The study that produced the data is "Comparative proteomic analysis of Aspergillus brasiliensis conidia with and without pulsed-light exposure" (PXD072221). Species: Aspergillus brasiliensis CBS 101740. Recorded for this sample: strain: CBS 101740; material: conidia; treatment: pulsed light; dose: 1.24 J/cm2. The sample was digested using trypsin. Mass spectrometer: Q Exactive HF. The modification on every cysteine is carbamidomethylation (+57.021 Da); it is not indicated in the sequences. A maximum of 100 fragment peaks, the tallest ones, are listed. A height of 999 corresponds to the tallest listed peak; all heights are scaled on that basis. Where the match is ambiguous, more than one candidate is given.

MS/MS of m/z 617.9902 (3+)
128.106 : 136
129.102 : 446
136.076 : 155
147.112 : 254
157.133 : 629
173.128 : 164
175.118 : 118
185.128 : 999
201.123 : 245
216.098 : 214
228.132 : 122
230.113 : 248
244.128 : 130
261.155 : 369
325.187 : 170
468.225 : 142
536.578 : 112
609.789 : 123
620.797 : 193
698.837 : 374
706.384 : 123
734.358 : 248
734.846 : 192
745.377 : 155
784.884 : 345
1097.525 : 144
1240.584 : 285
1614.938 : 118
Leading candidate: IAVTAGVGSDHVDLNAANK (90%)
Modified residues: none; Error: +0.1 ppm; Intensity explained: 75%; Bonds covered: 8 of 18; Source protein: Formate dehydrogenase (ASPBRDRAFT_132104, A0A1L9UBY3); Position in protein: 142-160; Taxon: Aspergillus brasiliensis; Neutral mass: 1850.949 Da; Residues the ladder does not order: I1-A2, G6-V7, G8-V12, D13-A17
Fragment matches: {"185.128": "b(2)", "157.133": "a(2)", "129.102": "y(1)-H2O", "698.837": "y(14)^2", "261.155": "y(2)", "784.884": "y(16)^2", "1240.584": "y(12)", "147.112": "y(1)", "230.113": "int. TAG", "734.358": "y(15)^2", "201.123": "int. VT", "620.797": "y(12)^2", "173.128": "int. VT-CO", "745.377": "y(7)", "244.128": "y(2)-NH3", "228.132": "int. LN"}